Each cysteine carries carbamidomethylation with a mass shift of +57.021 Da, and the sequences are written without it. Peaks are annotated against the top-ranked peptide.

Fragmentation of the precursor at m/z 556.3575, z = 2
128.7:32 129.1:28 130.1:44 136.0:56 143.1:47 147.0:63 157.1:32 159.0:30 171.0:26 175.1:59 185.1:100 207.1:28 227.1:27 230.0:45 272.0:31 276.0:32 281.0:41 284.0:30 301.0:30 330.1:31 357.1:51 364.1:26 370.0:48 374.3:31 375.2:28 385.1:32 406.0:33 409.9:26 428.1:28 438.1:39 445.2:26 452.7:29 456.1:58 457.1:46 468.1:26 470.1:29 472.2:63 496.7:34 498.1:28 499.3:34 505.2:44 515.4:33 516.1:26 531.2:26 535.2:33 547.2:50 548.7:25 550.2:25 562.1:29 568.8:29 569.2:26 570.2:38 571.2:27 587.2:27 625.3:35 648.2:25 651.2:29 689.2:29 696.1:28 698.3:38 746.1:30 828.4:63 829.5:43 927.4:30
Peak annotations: y1 = 147.0, y4 = 472.2, y8 = 828.4, y9 = 927.4, b2 = 185.1, b3 = 284.0, b5 = 470.1, y1-H2O = 129.1, a2 = 157.1, prec-H2O²⁺ = 547.2, y8 13C = 829.5
Interpretation: LAVADAVVIIK
P(correct): 0.99
PTMs: none | Error: -0.7 ppm | Intensity explained: 23% | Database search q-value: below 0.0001 | Protein: Precorrin-2 C20-methyltransferase / cobalt-factor II C20-methyltransferase (Tery_0768, Q117X9) | Measured neutral mass: 1110.700 Da | Residues whose order the peaks leave open: L1-A2, A4-D5, A6-V7, V8-I10

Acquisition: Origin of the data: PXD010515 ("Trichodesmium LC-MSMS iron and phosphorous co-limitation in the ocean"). Taxon: Trichodesmium erythraeum IMS101. Trichodesmium erythraeum IMS101 was grown under replete, iron-limited, phosphorus-limited and Fe/P co-limited conditions. Cell lines had been selected under 380 or 750 ppm CO2 for about 7 years. The study compares label-free proteomes across nutrient and CO2 treatments with three biological replicates each. Proteins were digested with trypsin. Tandem mass spectra were obtained on Orbitrap Fusion. Expect fragment mass errors of up to 0.5 m/z.